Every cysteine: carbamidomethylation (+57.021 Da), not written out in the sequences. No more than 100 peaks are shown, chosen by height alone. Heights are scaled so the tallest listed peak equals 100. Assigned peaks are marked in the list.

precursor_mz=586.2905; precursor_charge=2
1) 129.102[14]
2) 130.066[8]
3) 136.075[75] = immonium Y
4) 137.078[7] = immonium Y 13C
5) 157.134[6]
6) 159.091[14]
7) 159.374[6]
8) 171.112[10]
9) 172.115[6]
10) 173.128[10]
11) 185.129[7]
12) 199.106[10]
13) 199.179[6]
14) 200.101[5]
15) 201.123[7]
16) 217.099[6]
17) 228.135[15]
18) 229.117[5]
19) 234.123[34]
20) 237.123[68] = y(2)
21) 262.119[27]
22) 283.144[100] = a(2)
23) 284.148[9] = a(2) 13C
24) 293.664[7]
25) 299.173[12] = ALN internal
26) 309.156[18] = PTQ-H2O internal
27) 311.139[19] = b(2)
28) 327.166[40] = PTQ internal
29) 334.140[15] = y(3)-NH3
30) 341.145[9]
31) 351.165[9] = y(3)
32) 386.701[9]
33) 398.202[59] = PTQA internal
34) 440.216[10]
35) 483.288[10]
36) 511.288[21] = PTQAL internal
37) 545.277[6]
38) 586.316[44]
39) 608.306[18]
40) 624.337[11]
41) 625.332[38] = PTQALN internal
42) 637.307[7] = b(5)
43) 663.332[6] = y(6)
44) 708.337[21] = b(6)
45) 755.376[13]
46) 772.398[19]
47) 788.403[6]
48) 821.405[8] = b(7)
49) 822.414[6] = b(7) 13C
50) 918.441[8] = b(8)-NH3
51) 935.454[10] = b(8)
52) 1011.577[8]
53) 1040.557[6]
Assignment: YFPTQALNFA 99%
Formula: C57H78N12O15 | Theoretical neutral mass: 1170.5710 Da | Error: -3.8 ppm | Intensity explained: 60% | Bond coverage: 6 of 9 | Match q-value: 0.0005 | Observed mass: 1170.566 Da

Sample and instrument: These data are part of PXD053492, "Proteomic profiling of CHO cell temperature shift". Sample origin: Cricetulus griseus. Sample conditions: strain: CHO-K1 (monoclonal antibody producing); material: cells; medium: SFM-II; treatment: 37 °C (no shift). The digestion used trypsin. MS2 spectra: HCD, acquired on Orbitrap Eclipse.